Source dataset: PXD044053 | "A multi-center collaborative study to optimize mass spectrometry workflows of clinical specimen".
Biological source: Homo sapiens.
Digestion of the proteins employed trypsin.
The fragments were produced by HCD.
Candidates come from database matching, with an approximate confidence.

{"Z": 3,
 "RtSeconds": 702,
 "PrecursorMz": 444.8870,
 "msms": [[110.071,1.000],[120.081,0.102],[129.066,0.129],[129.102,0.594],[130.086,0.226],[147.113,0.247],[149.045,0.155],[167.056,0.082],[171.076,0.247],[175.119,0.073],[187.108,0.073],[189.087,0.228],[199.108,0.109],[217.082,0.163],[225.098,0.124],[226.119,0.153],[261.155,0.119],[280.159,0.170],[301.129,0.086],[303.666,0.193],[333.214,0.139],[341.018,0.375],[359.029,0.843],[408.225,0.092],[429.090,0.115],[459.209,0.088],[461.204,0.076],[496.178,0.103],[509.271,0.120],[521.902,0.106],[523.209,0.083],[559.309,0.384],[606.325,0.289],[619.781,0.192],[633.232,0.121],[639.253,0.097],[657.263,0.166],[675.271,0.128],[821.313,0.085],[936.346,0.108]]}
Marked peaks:
| m/z | ion |
|---|---|
| 110.071 | imm. H |
| 129.102 | y1-H2O |
| 130.086 | y1-NH3 |
| 147.113 | y1 |
| 280.159 | y4++ |
| 301.129 | b2 |
| 333.214 | y2 |
| 559.309 | y4 |
| 657.263 | b6-H2O |
| 675.271 | b6 |
Best match: HYEGSTVPEK[Carboxymethyl]K [more likely than not]
Precursor neutral mass: 1331.639 Da